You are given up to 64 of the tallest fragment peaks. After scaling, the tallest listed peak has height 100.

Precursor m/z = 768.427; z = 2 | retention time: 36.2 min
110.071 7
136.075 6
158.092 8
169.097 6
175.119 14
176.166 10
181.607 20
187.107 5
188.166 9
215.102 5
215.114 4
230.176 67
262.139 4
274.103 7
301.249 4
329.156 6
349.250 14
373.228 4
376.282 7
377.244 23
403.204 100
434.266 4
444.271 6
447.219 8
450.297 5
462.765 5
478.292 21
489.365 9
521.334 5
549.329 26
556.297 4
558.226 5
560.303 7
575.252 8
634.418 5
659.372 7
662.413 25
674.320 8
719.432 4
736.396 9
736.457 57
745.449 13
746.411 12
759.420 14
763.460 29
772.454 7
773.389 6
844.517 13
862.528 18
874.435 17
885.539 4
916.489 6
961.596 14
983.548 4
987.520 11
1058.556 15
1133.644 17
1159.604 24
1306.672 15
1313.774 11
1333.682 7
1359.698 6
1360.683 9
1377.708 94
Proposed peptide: [TMT6plex]-FTALTVVGDGNGR
How sure: 0.99
Lower-ranked matches: none
Modified residues: a TMT 6/10/11-plex tag on the N-terminus
Chemical formula: C64[13C]4H111N18[15N]O21
Calculated monoisotopic mass: 1534.8306 Da
Matched intensity: 40%
Protein match: Small ribosomal subunit protein uS5 (rpsE, P0A7W3)
Protein positions: 33-45
Taxon: Escherichia coli
Neutral mass: 1534.839 Da
Order not fixed by the main ion series: G8-D9, G10-G12
Labelled peaks:
110.071 7 ?
136.075 6 ?
158.092 8 y1-NH3
169.097 6 ?
175.119 14 y1
176.166 10 ?
181.607 20 ?
187.107 5 ?
188.166 9 ?
215.102 5 ?
215.114 4 y2-NH3
230.176 67 ?
262.139 4 ?
274.103 7 ?
301.249 4 ?
329.156 6 y3-NH3
349.250 14 ?
373.228 4 ?
376.282 7 ?
377.244 23 ?
403.204 100 y4
434.266 4 ?
444.271 6 ?
447.219 8 ?
450.297 5 ?
462.765 5 ?
478.292 21 ?
489.365 9 ?
521.334 5 ?
549.329 26 ?
556.297 4 ?
558.226 5 y6-NH3
560.303 7 ?
575.252 8 y6
634.418 5 ?
659.372 7 ?
662.413 25 b4
674.320 8 y7
719.432 4 ?
736.396 9 ?
736.457 57 ?
745.449 13 b5-H2O
746.411 12 ?
759.420 14 precursor-H2O²⁺
763.460 29 b5
772.454 7 ?
773.389 6 y8
844.517 13 b6-H2O
862.528 18 b6
874.435 17 y9
885.539 4 ?
916.489 6 ?
961.596 14 b7
983.548 4 ?
987.520 11 y10
1058.556 15 y11
1133.644 17 b9
1159.604 24 y12
1306.672 15 ?
1313.774 11 ?
1333.682 7 ?
1359.698 6 ?
1360.683 9 ?
1377.708 94 ?

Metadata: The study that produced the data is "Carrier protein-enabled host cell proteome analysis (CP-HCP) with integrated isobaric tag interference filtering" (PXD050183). The sample material stems from Escherichia coli. Conditions of this sample: strain: DH5-alpha; material: cell lysate digest; medium: LB broth. Enzyme: trypsin. Precursors were fragmented using HCD; instrument: Orbitrap Fusion.